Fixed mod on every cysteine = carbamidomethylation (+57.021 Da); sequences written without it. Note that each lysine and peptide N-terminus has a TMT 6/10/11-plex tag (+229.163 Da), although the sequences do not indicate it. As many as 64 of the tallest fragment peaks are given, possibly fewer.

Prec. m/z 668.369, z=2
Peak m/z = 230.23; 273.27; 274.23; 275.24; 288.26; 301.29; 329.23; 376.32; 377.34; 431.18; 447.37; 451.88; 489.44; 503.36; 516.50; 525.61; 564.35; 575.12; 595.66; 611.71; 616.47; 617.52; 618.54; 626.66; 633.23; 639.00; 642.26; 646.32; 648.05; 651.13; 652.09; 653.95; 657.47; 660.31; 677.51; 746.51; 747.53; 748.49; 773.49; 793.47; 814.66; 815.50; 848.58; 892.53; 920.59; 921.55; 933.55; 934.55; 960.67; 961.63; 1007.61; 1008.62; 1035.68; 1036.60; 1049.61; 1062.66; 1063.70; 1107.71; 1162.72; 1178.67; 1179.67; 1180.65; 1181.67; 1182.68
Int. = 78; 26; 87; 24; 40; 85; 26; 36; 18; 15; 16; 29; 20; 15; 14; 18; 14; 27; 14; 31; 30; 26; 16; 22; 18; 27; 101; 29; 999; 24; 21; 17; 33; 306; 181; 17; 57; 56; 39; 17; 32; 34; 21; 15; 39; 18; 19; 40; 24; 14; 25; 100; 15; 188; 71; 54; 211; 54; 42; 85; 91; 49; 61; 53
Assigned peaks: 274.23 (y2 +VR), 920.59 (y7), 1007.61 (y8 +S), 329.23 (b1 +V), 616.47 (b4 +SSL), 747.53 (b5 +M), 933.55 (b6 +W), 1062.66 (b7 +E), 815.50 (y6-H2O), 301.29 (a1), 660.31 (p-NH3^2+), 921.55 (y7 iso1)
Assignment: VSSLMWEVR [very strong]
Modified residues: only the fixed ones; Monoisotopic mass: 1334.7219 Da; Matched intensity: 19%; Bonds covered: 6 of 8; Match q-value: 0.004; From protein: PH-interacting protein (PHIP, Q8WWQ0); Residues: 1221-1229; Observed mass: 1334.723 Da; Order not shown by the fragments: S3-L4, V8-R9

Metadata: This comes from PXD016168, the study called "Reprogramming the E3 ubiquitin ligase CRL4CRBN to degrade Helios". Sample source (organism): Homo sapiens. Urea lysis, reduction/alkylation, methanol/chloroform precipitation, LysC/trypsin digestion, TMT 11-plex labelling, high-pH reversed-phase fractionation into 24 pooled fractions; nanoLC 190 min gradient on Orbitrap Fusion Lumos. The sample: run type: fraction series; strain: Jurkat; material: cells; health: T-cell acute lymphoblastic leukemia cell line; time: 4 hours; tmt channels: vehicle (DMSO) x3, ALV1 1 µM, ALV2 1 µM; fraction: 8. The digesting enzyme was trypsin. Spectra were acquired by CID fragmentation; the instrument was Orbitrap Fusion Lumos. Fragment tolerance: 0.5 m/z.